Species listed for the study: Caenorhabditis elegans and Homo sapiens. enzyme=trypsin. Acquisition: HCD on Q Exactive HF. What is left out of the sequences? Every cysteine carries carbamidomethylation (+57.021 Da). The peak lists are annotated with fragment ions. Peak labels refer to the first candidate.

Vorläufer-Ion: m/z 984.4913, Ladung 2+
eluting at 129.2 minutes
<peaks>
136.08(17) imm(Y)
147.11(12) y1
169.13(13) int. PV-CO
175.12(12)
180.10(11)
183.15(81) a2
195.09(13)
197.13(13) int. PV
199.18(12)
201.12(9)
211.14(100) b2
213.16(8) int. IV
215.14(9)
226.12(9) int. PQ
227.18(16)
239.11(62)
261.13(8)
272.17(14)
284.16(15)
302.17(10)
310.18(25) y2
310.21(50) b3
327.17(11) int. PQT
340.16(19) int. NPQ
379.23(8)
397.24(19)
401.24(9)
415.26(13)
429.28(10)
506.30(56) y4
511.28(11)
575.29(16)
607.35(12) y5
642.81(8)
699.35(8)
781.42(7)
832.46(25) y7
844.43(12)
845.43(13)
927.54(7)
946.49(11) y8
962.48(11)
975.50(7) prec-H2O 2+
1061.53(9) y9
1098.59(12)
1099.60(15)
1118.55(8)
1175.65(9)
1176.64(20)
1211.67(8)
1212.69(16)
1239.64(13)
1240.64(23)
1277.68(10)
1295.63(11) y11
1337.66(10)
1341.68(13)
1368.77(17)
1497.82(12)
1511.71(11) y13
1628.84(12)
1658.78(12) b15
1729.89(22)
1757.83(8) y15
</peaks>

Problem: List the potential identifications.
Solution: PIVFSESFDNPQTPVYK, 0.99

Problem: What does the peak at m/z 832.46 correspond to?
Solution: You are looking at y7 at m/z 832.46, which corresponds to the last 7 residues (PQTPVYK), charge 1+.

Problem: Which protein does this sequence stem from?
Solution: Transmembrane cell adhesion receptor mua-3 (mua-3, P34576, Caenorhabditis elegans), residues 3066 to 3082.

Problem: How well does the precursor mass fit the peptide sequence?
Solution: We calculate m/z 984.4911, so the error is +0.2 ppm.